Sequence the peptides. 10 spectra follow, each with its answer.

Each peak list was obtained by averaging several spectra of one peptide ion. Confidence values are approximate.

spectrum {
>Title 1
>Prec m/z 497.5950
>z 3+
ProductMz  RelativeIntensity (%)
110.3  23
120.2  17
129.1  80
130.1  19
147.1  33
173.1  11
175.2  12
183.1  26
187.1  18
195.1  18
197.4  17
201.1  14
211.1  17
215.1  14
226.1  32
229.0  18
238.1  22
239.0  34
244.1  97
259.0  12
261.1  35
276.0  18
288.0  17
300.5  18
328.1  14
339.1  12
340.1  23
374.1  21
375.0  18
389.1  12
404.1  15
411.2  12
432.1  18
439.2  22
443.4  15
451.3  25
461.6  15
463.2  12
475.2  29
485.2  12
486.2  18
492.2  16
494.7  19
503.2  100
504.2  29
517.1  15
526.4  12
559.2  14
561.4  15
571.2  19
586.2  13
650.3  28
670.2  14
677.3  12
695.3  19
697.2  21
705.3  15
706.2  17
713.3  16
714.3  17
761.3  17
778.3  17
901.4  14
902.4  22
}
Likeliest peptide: KAGM[Oxidation]VPLQM[Oxidation]ELGGK
Chance of being right: 99%
From protein: NADP-dependent glyceraldehyde-3-phosphate dehydrogenase (GPN1, Q43272) | Position in protein: 257-270
Assignments: 503.2 [y5 or b5] | 244.1 [y3-17] | 129.1 [b3^2 or y1-18] | 261.1 [y3] | 239.0 [b3-18] | 147.1 [y1] | 475.2 [a5] | 650.3 [y6] | 183.1 [b2-17] | 374.1 [y4] | 494.7 [y9^2 or b9^2] | 778.3 [y7] | 713.3 [b7] | 404.1 [b4] | 559.2 [b10^2] | 485.2 [b5-18 or y5-18]

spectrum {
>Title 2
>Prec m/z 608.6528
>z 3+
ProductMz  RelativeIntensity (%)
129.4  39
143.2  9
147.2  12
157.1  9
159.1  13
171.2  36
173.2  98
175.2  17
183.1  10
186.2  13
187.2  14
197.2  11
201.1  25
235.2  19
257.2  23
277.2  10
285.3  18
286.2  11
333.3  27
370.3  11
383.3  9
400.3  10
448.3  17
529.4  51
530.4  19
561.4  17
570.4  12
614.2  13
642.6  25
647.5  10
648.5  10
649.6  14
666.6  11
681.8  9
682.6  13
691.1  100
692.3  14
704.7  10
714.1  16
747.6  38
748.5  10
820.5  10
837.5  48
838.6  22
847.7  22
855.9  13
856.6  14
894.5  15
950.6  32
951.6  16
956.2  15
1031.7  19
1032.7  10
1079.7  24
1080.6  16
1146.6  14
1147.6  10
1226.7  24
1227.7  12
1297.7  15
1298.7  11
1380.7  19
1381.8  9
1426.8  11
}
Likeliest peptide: IGAGVEAFEIGNHPVWK
Chance of being right: 99%
Assignments: 529.4 [y4] | 837.5 [y7] | 171.2 [b2] | 950.6 [y8] | 333.3 [y2] | 1079.7 [y9] | 1226.7 [y10] | 838.6 [y7 iso1] | 530.4 [y4 iso1] | 714.1 [y12^2] | 1080.6 [y9 iso1] | 951.6 [y8 iso1] | 1297.7 [y11] | 649.6 [y11^2] | 614.2 [y10^2] | 159.1 [W immonium] | 855.9 [y16^2] | 147.2 [y1] | 1227.7 [y10 iso1] | 570.4 [a7] | 666.6 [y5] | 1426.8 [y12] | 1298.7 [y11 iso1] | 370.3 [a5] | 820.5 [y7-17] | 143.2 [a2]

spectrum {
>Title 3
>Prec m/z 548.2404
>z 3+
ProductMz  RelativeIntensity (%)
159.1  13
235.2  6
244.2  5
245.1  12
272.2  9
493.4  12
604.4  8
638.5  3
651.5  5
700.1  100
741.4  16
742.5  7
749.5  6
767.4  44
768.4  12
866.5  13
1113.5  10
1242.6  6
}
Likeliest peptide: FPGVEC[Carbamidomethyl]WHPDENR
Chance of being right: 90%
Assignments: 700.1 [y11^2] | 767.4 [y6] | 159.1 [W immonium] | 768.4 [y6 iso1] | 493.4 [y12-18^3] | 245.1 [b2] | 1113.5 [y8] | 272.2 [y2-17] | 604.4 [b10-18^2] | 749.5 [y6-18] | 1242.6 [y9]

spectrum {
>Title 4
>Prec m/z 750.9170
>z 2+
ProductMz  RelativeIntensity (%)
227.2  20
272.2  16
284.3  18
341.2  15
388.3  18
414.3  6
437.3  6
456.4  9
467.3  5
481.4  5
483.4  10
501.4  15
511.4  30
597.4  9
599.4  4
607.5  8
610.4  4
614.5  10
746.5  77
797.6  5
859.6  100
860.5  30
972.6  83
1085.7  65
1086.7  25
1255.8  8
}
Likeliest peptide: GSTGLLILAQADVDK
Chance of being right: 90%
Assignments: 859.6 [y8] | 972.6 [y9] | 746.5 [y7] | 1085.7 [y10] | 511.4 [b6-18] | 860.5 [y8 iso1] | 1086.7 [y10 iso1] | 388.3 [a5] | 501.4 [a6] | 614.5 [a7] | 1255.8 [y12]

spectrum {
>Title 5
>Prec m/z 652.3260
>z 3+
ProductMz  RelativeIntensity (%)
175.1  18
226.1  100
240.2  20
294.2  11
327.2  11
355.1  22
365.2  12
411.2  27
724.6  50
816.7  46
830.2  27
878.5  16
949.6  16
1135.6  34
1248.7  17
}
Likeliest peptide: GPAALAQLDAAKENPPS[Phospho]PK
Chance of being right: 90%
Assignments: 226.1 [b3] | 724.6 [b15^2] | 816.7 [y16-98^2] | 1135.6 [y11-98] | 411.2 [y3] | 830.2 [y15^2 or y7-18] | 1248.7 [y12-98] | 949.6 [y18^2 or y9-98] | 878.5 [y8-98]

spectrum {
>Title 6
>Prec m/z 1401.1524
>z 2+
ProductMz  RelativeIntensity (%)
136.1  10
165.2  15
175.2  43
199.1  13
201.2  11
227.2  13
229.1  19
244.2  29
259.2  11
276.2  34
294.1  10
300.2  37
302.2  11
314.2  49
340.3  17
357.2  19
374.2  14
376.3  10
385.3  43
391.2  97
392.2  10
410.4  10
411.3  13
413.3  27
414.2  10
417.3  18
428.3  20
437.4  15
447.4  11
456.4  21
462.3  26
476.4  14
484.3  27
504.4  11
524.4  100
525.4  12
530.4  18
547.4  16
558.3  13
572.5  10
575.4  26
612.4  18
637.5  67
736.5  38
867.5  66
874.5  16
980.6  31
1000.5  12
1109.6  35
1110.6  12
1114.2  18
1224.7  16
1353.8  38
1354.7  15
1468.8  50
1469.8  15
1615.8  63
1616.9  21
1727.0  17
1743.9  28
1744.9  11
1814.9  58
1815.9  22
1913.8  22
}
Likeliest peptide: FQDLAPTDVAQFDEDEIMVISFDR
Chance of being right: 99%
Assignments: 524.4 [y4] | 391.2 [b3] | 637.5 [y5] | 867.5 [y7] | 1615.8 [y13] | 1814.9 [y15] | 1468.8 [y12] | 175.2 [y1] | 1353.8 [y11] | 736.5 [y6] | 1109.6 [y9] | 276.2 [b2] | 980.6 [y8] | 1743.9 [y14] | 575.4 [b5] | 1815.9 [y15 iso1] | 1913.8 [y16] | 1616.9 [y13 iso1] | 1114.2 [y19^2] | 1224.7 [y10] | 547.4 [a5] | 1469.8 [y12 iso1] | 1354.7 [y11 iso1] | 437.4 [y3] | 476.4 [a4] | 374.2 [b3-17] | 558.3 [b5-17] | 525.4 [y4 iso1] | 1110.6 [y9 iso1] | 504.4 [b4] | 1744.9 [y14 iso1] | 259.2 [b2-17] | 392.2 [b3 iso1]

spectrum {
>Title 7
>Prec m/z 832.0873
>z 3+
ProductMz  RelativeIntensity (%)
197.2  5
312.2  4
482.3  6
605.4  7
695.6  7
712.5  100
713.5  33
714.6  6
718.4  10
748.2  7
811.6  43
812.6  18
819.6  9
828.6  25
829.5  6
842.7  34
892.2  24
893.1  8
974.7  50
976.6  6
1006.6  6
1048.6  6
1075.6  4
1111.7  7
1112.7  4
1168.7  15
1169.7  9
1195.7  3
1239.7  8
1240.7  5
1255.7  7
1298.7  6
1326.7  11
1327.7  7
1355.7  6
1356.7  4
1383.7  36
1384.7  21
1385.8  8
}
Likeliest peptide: GRDLYITGESYAGHYVPQLAQR
Chance of being right: 90%
Assignments: 712.5 [y6] | 974.7 [y8] | 811.6 [y7] | 1383.7 [b13] | 842.7 [b15^2] | 713.5 [y6 iso1] | 892.2 [b16^2] | 1384.7 [b13 iso1] | 812.6 [y7 iso1] | 1168.7 [y10] | 1326.7 [b12] | 718.4 [b6] | 1169.7 [y10 iso1] | 819.6 [b7] | 1239.7 [y11] | 605.4 [b5] | 1255.7 [b11] | 695.6 [y6-17] | 1111.7 [y9] | 1327.7 [b12 iso1] | 197.2 [b2-17] | 1240.7 [y11 iso1] | 312.2 [b3-17] | 1112.7 [y9 iso1] | 1075.6 [b10-17]

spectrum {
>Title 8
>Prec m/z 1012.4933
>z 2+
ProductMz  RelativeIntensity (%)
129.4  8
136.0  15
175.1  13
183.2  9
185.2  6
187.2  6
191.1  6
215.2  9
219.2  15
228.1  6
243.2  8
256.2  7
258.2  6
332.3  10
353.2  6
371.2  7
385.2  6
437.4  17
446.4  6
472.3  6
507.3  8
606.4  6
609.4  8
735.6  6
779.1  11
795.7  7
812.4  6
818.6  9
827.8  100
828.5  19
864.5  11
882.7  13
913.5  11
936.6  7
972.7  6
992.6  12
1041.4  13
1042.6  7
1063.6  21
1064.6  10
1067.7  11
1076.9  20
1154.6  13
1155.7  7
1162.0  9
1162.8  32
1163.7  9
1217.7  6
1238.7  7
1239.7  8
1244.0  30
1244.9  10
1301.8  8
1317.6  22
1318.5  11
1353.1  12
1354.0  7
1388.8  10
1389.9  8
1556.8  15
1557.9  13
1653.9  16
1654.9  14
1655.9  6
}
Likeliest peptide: IEQPPASFLQTMEDYVR
Chance of being right: 99%
Assignments: 827.8 [y14^2] | 437.4 [y3] | 1653.9 [y14] | 1556.8 [y13] | 136.0 [Y immonium] | 1654.9 [y14 iso1] | 1557.9 [y13 iso1] | 175.1 [y1] | 1154.6 [y9] | 1041.4 [y8] | 882.7 [y15-18^2] | 779.1 [y13^2] | 913.5 [y7] | 1388.8 [y11] | 818.6 [y14-18^2] | 215.2 [a2] | 243.2 [b2] | 1301.8 [y10] | 1389.9 [y11 iso1] | 256.2 [y2-18] | 371.2 [b3] | 1042.6 [y8 iso1] | 1155.7 [y9 iso1] | 812.4 [y6] | 353.2 [b3-18]

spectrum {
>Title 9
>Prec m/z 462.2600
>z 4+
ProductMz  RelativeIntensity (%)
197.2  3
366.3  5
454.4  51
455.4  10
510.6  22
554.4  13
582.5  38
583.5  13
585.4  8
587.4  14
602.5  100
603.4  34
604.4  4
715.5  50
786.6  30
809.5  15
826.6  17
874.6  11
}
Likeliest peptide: IRLAQEDFSALGEIRK
Chance of being right: 90%
Assignments: 602.5 [y5] | 454.4 [b4] | 715.5 [y6] | 582.5 [b5] | 603.4 [y5 iso1] | 786.6 [y7] | 510.6 [y9^2] | 826.6 [b7] | 809.5 [b7-17] | 583.5 [b5 iso1] | 554.4 [a5] | 455.4 [b4 iso1] | 585.4 [y5-17] | 366.3 [b3-17]

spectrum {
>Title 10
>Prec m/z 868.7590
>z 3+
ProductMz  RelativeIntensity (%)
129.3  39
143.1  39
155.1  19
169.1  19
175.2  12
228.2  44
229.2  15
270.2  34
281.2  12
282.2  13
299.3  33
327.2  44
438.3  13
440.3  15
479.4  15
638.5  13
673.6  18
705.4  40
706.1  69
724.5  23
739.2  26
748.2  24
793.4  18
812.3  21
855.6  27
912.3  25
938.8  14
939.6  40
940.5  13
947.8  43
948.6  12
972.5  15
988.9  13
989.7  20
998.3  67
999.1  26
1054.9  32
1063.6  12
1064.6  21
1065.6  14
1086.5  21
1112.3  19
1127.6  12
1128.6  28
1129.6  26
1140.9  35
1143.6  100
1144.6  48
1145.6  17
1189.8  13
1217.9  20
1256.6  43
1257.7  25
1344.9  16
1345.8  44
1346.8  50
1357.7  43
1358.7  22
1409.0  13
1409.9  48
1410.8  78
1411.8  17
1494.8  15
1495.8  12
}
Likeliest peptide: GLGPGDLTALSGAHTIGFSQC[Carbamidomethyl]QNFR
Chance of being right: 99%
Assignments: 1143.6 [y9] | 998.3 [y18^2] | 1144.6 [y9 iso1] | 228.2 [b3] | 947.8 [y17^2] | 1357.7 [y11] | 1256.6 [y10] | 939.6 [y7] | 143.1 [a2] | 1140.9 [y21^2] | 1054.9 [y19^2] | 855.6 [y15^2] | 912.3 [y16^2] | 1257.7 [y10 iso1] | 748.2 [y12^2] | 724.5 [y5] | 1358.7 [y11 iso1] | 1086.5 [y8] | 812.3 [y14^2 or y23^3] | 1217.9 [y23^2] | 1112.3 [y20^2] | 793.4 [y22^3] | 1494.8 [y12] | 940.5 [y7 iso1] | 175.2 [y1] | 1495.8 [y12 iso1]

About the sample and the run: This one is from Zea mays. Note that fragmentation was by HCD. Expect fragment mass errors of up to 0.5 m/z.